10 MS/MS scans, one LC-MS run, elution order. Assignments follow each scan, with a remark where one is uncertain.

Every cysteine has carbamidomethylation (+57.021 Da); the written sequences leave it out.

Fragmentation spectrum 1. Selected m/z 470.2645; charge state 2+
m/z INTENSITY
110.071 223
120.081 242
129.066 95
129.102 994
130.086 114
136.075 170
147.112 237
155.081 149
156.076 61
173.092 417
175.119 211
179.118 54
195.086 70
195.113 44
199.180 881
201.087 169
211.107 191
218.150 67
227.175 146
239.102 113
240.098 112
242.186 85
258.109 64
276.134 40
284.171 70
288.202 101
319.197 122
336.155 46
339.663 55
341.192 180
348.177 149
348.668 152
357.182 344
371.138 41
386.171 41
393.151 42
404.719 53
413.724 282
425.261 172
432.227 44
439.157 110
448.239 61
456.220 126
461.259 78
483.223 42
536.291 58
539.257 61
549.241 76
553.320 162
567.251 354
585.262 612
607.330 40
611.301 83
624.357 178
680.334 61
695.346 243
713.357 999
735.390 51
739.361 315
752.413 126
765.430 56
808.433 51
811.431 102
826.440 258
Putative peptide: LLEDKGHK
Match confidence: 80%
Not ruled out: n/a
Fragment annotation:
| m/z | ion |
|---|---|
| 147.112 | y1+ |
| 284.171 | y2+ |
| 341.192 | y3+ |
| 713.357 | y6+ |
| 357.182 | y6++ |
| 826.440 | y7+ |
| 413.724 | y7++ |
| 227.175 | b2+ |
| 129.102 | y1-H2O+ |
| 130.086 | y1-NH3+ |
| 695.346 | y6-H2O+ |
| 348.177 | y6-H2O++ |
| 348.668 | y6-NH3++ |
| 808.433 | y7-H2O+ |
| 404.719 | y7-H2O++ |
| 199.180 | a2+ |
| 461.259 | parent-H2O++ |
| 195.086 | GH internal |
| 110.071 | imm H |
Likely also present: AEGAYETAK (2+), giving b2+ 201.087, y2+ 218.150, b3+ 258.109, y3+ 319.197, y4+ 448.239, y5+ 611.301, y7+ 739.361

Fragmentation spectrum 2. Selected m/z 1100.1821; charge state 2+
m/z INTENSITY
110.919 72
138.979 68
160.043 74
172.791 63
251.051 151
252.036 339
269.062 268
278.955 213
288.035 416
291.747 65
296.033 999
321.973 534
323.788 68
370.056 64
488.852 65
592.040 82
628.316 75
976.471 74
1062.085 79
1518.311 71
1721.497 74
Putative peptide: not identified

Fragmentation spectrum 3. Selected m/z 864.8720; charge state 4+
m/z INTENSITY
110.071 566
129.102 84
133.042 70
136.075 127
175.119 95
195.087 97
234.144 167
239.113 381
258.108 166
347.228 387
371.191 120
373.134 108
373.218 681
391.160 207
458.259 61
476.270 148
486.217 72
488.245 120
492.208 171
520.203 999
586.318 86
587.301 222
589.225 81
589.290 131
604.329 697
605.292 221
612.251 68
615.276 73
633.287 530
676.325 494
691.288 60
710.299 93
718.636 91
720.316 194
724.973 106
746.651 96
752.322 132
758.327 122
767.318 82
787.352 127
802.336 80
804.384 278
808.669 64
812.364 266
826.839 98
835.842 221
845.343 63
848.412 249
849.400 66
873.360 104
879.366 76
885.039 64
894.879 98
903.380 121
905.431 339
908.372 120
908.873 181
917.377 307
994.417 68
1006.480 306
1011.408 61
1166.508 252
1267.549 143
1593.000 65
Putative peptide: HTFGMATEEEDREHYPGTTTCTTQSTDPTR
Match confidence: 99%
Not ruled out: n/a
Chemical formula: C141H214N42O56S2 | Matched intensity: 45% | Order taken from the database: H1-T2, F3-E13, P16-G17, P28-T29
Fragment annotation:
| m/z | ion |
|---|---|
| 175.119 | y1+ |
| 373.218 | y3+ |
| 488.245 | y4+ |
| 589.290 | y5+ |
| 676.325 | y6+ |
| 804.384 | y7+ |
| 905.431 | y8+ |
| 1006.480 | y9+ |
| 1166.508 | y10+ |
| 1267.549 | y11+ |
| 812.364 | y15++ |
| 239.113 | b2+ |
| 767.318 | b13++ |
| 835.842 | b14++ |
| 917.377 | b15++ |
| 994.417 | b17++ |
| 885.039 | b23+++ |
| 787.352 | y7-NH3+ |
| 826.839 | b14-H2O++ |
| 908.372 | b15-H2O++ |
| 110.071 | imm H |
| 133.042 | imm C(cam) |
| 136.075 | imm Y |
| 908.873 | b15-H2O++ isotope |

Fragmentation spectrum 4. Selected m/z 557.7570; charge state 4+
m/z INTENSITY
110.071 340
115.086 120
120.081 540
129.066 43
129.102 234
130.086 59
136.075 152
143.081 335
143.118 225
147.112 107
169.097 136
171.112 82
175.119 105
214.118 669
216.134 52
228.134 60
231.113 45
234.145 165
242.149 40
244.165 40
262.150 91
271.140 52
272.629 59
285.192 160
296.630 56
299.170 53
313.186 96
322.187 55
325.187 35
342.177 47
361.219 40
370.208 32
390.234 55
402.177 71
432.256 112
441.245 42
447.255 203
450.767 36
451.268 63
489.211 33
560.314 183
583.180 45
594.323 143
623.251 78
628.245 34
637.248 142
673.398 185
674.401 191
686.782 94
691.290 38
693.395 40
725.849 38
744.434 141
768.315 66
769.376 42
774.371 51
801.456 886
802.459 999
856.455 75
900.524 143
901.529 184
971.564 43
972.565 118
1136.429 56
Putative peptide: TYHSMASDENHVYVFGGVSK
Match confidence: 99%
Not ruled out: n/a
Chemical formula: C98H142N26O32S | Matched intensity: 31% | Order taken from the database: T1-H3, M5-A6, D8-N10, G17-V18
Fragment annotation:
| m/z | ion |
|---|---|
| 147.112 | y1+ |
| 234.145 | y2+ |
| 390.234 | y4+ |
| 447.255 | y5+ |
| 594.323 | y6+ |
| 693.395 | y7+ |
| 856.455 | y8+ |
| 725.849 | y13++ |
| 402.177 | b3+ |
| 489.211 | b4+ |
| 691.290 | b6+ |
| 1136.429 | b10+ |
| 637.248 | b11++ |
| 686.782 | b12++ |
| 768.315 | b13++ |
| 129.102 | y1-H2O+ |
| 130.086 | y1-NH3+ |
| 216.134 | y2-H2O+ |
| 628.245 | b11-H2O++ |
| 110.071 | imm H |
| 120.081 | imm F |
| 136.075 | imm Y |
Likely also present: AAAVGALQAVSR (2+), giving b2+ 143.081, y1+ 175.119, b3+ 214.118, y2+ 262.150, b4+ 313.186, y3+ 361.219, b5+ 370.208, y4+ 432.256, b6+ 441.245, y5+ 560.314, y6+ 673.398, y7+ 744.434, y8+ 801.456, y9+ 900.524, y10+ 971.564

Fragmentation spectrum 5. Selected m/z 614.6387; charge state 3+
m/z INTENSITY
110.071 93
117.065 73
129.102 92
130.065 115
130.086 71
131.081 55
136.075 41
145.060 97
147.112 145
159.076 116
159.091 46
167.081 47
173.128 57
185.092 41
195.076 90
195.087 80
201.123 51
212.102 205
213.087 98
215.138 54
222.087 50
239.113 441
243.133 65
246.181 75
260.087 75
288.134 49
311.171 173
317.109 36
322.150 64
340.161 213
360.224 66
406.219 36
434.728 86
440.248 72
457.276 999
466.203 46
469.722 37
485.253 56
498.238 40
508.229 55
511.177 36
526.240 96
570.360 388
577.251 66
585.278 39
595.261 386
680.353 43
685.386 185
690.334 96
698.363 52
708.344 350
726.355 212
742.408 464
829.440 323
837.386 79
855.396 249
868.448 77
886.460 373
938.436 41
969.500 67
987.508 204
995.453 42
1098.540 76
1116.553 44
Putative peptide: THTWSIETGSGDLPNVK
Match confidence: 99%
Not ruled out: n/a
Chemical formula: C80H124N22O28 | Matched intensity: 89% | Order taken from the database: T1-H2, S5-I6
Fragment annotation:
| m/z | ion |
|---|---|
| 147.112 | y1+ |
| 246.181 | y2+ |
| 360.224 | y3+ |
| 457.276 | y4+ |
| 570.360 | y5+ |
| 685.386 | y6+ |
| 742.408 | y7+ |
| 829.440 | y8+ |
| 886.460 | y9+ |
| 987.508 | y10+ |
| 1116.553 | y11+ |
| 239.113 | b2+ |
| 340.161 | b3+ |
| 526.240 | b4+ |
| 726.355 | b6+ |
| 855.396 | b7+ |
| 129.102 | y1-H2O+ |
| 130.086 | y1-NH3+ |
| 440.248 | y4-NH3+ |
| 406.219 | y8-H2O++ |
| 868.448 | y9-H2O+ |
| 434.728 | y9-H2O++ |
| 969.500 | y10-H2O+ |
| 485.253 | y10-H2O++ |
| 1098.540 | y11-H2O+ |
| 322.150 | b3-H2O+ |
| 508.229 | b4-H2O+ |
| 595.261 | b5-H2O+ |
| 708.344 | b6-H2O+ |
| 837.386 | b7-H2O+ |
| 938.436 | b8-H2O+ |
| 469.722 | b8-H2O++ |
| 995.453 | b9-H2O+ |
| 698.363 | a6+ |
| 117.065 | GS-CO internal |
| 131.081 | TG-CO internal |
| 145.060 | GS internal |
| 159.076 | TG internal |
| 173.128 | SI-CO internal |
| 201.123 | SI internal |
| 212.102 | PN internal |
| 215.138 | IE-CO internal |
| 243.133 | IE internal |
| 260.087 | SGD internal |
| 288.134 | TW internal |
| 311.171 | PNV internal |
| 317.109 | GSGD internal |
| 110.071 | imm H |
| 159.091 | imm W |

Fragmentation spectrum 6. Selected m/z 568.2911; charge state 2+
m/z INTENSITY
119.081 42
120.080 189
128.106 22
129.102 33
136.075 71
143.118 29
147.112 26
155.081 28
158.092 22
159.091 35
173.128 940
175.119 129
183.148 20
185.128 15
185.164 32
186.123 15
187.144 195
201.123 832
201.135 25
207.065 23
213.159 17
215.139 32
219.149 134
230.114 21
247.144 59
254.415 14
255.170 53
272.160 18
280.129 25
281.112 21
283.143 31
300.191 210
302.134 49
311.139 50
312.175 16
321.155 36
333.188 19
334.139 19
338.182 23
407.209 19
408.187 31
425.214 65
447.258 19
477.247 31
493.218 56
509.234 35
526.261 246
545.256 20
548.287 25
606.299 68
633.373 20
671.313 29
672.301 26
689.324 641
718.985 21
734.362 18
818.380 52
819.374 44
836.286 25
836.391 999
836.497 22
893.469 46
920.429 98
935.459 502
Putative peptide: SLVFYTSYR
Match confidence: 99%
Not ruled out: n/a
Chemical formula: C54H78N12O15 | Matched intensity: 81% | Order taken from the database: S1-L2
Fragment annotation:
| m/z | ion |
|---|---|
| 175.119 | y1+ |
| 338.182 | y2+ |
| 425.214 | y3+ |
| 526.261 | y4+ |
| 689.324 | y5+ |
| 836.391 | y6+ |
| 935.459 | y7+ |
| 201.123 | b2+ |
| 300.191 | b3+ |
| 447.258 | b4+ |
| 158.092 | y1-NH3+ |
| 321.155 | y2-NH3+ |
| 408.187 | y3-NH3+ |
| 509.234 | y4-NH3+ |
| 671.313 | y5-H2O+ |
| 672.301 | y5-NH3+ |
| 818.380 | y6-H2O+ |
| 819.374 | y6-NH3+ |
| 173.128 | a2+ |
| 185.164 | LV-CO internal |
| 213.159 | LV internal |
| 219.149 | VF-CO internal |
| 247.144 | VF internal |
| 283.143 | FY-CO internal |
| 311.139 | FY internal |
| 120.080 | imm F |
| 136.075 | imm Y |
Likely also present: TLGEWAGLCK (2+), giving y1+ 147.112, b2+ 215.139, b3+ 272.160, y4+ 477.247, y5+ 548.287, y6+ 734.362, y8+ 920.429

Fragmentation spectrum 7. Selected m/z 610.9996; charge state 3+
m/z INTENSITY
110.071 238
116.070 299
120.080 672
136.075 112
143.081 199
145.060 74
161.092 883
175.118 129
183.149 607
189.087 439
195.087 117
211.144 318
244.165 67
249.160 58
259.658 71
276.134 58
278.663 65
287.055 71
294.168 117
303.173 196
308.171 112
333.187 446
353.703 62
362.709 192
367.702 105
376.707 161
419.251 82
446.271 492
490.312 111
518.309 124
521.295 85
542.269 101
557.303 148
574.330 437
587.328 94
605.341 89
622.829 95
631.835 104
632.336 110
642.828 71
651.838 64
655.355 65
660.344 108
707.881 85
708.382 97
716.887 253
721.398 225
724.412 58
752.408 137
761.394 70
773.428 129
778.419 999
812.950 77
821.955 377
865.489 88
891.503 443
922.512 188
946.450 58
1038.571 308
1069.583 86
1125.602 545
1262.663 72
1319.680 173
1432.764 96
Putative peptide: TSPILGHSFLGFQLGTR
Match confidence: 99%
Not ruled out: n/a
Chemical formula: C84H131N23O23 | Matched intensity: 77% | Order taken from the database: T1-S2, G15-T16
Fragment annotation:
| m/z | ion |
|---|---|
| 175.118 | y1+ |
| 333.187 | y3+ |
| 446.271 | y4+ |
| 574.330 | y5+ |
| 721.398 | y6+ |
| 778.419 | y7+ |
| 891.503 | y8+ |
| 1038.571 | y9+ |
| 1125.602 | y10+ |
| 1262.663 | y11+ |
| 631.835 | y11++ |
| 1319.680 | y12+ |
| 660.344 | y12++ |
| 1432.764 | y13+ |
| 716.887 | y13++ |
| 773.428 | y14++ |
| 821.955 | y15++ |
| 189.087 | b2+ |
| 557.303 | y5-NH3+ |
| 278.663 | y5-H2O++ |
| 761.394 | y7-NH3+ |
| 622.829 | y11-H2O++ |
| 651.838 | y12-NH3++ |
| 707.881 | y13-H2O++ |
| 812.950 | y15-H2O++ |
| 161.092 | a2+ |
| 183.149 | PI-CO internal |
| 195.087 | GH internal |
| 211.144 | PI internal |
| 276.134 | FQ internal |
| 308.171 | LGH internal |
| 518.309 | PILGH internal |
| 605.341 | PILGHS internal |
| 110.071 | imm H |
| 120.080 | imm F |
| 632.336 | y11++ isotope |
| 708.382 | y13-H2O++ isotope |

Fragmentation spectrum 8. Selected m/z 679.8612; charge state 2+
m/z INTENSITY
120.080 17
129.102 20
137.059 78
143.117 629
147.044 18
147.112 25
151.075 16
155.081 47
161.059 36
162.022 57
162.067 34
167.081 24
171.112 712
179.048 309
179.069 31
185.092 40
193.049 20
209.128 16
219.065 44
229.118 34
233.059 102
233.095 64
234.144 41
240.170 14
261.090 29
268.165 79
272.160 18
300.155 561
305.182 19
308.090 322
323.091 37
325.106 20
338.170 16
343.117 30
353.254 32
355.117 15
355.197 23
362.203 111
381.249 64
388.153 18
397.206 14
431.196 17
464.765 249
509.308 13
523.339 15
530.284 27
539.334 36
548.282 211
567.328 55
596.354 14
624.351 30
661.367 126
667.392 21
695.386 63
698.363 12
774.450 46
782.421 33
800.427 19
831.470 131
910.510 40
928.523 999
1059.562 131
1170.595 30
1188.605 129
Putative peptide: AVEMPGLLWGASK
Match confidence: 99%
Not ruled out: n/a
Chemical formula: C62H99N15O17S | Matched intensity: 74% | Order taken from the database: A1-V2
Fragment annotation:
| m/z | ion |
|---|---|
| 147.112 | y1+ |
| 234.144 | y2+ |
| 305.182 | y3+ |
| 362.203 | y4+ |
| 548.282 | y5+ |
| 661.367 | y6+ |
| 774.450 | y7+ |
| 831.470 | y8+ |
| 928.523 | y9+ |
| 464.765 | y9++ |
| 1059.562 | y10+ |
| 530.284 | y10++ |
| 1188.605 | y11+ |
| 171.112 | b2+ |
| 300.155 | b3+ |
| 431.196 | b4+ |
| 129.102 | y1-H2O+ |
| 910.510 | y9-H2O+ |
| 1170.595 | y11-H2O+ |
| 143.117 | a2+ |
| 272.160 | a3+ |
| 155.081 | PG internal |
| 229.118 | VE internal |
| 233.095 | EM-CO internal |
| 261.090 | EM internal |
| 268.165 | PGL internal |
| 381.249 | PGLL internal |
| 567.328 | PGLLW internal |
| 624.351 | PGLLWG internal |

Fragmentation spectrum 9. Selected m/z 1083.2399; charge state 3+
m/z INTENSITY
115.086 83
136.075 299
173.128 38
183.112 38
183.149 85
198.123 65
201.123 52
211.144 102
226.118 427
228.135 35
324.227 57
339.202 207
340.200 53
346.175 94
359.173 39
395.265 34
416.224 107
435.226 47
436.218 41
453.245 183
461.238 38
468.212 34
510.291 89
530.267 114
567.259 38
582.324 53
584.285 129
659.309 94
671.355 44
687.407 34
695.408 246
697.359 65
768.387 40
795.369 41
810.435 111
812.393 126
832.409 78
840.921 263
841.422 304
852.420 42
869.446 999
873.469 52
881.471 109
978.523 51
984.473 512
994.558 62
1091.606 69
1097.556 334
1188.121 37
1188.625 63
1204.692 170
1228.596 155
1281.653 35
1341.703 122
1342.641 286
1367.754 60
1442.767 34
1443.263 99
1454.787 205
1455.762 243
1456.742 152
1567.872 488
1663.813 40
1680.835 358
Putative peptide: VTYPIIADPNKEIIPQLNMIDPIENGPSR
Match confidence: 99%
Not ruled out: n/a
Chemical formula: C145H235N37O45S | Matched intensity: 83% | Order taken from the database: V1-T2, A7-D8, P9-E12, P15-L17, P22-I23, G26-R29
Fragment annotation:
| m/z | ion |
|---|---|
| 416.224 | y4+ |
| 530.267 | y5+ |
| 659.309 | y6+ |
| 869.446 | y8+ |
| 435.226 | y8++ |
| 984.473 | y9+ |
| 1097.556 | y10+ |
| 1228.596 | y11+ |
| 1342.641 | y12+ |
| 1680.835 | y15+ |
| 840.921 | y15++ |
| 1188.121 | y21++ |
| 1442.767 | y26++ |
| 201.123 | b2+ |
| 461.238 | b4+ |
| 687.407 | b6+ |
| 873.469 | b8+ |
| 1341.703 | b12+ |
| 671.355 | b12++ |
| 1454.787 | b13+ |
| 1567.872 | b14+ |
| 852.420 | y8-NH3+ |
| 1663.813 | y15-NH3+ |
| 832.409 | y15-NH3++ |
| 183.112 | b2-H2O+ |
| 346.175 | b3-H2O+ |
| 173.128 | a2+ |
| 183.149 | PI-CO internal |
| 198.123 | PQ-CO internal |
| 211.144 | PI internal |
| 226.118 | PQ internal |
| 228.135 | LN internal |
| 324.227 | PII internal |
| 339.202 | IPQ internal |
| 340.200 | PNK internal |
| 359.173 | LNM internal |
| 395.265 | PIIA internal |
| 453.245 | PQLN internal |
| 510.291 | PIIAD internal |
| 582.324 | PNKEI internal |
| 584.285 | PQLNM internal |
| 695.408 | PNKEII internal |
| 136.075 | imm Y |
| 841.422 | y15++ isotope |
| 1188.625 | y21++ isotope |
| 1443.263 | y26++ isotope |

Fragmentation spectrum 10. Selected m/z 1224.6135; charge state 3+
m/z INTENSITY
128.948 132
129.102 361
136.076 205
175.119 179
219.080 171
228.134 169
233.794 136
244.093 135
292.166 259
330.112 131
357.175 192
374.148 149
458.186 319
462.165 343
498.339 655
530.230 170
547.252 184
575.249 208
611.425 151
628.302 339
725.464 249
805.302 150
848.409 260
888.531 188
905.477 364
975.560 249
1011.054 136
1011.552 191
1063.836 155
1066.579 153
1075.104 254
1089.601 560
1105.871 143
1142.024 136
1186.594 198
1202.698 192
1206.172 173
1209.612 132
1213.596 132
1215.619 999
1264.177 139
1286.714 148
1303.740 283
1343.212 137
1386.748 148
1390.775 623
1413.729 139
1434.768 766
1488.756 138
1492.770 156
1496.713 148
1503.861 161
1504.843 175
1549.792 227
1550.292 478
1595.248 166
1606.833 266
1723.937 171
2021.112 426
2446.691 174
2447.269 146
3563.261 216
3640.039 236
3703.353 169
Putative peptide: unidentified

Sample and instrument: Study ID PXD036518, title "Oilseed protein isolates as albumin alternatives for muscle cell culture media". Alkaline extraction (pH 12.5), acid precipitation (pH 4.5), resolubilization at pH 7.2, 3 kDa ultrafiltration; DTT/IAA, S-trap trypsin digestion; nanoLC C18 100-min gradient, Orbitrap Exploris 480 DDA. enzyme=trypsin. Recorded with HCD fragmentation (instrument: Orbitrap Exploris 480).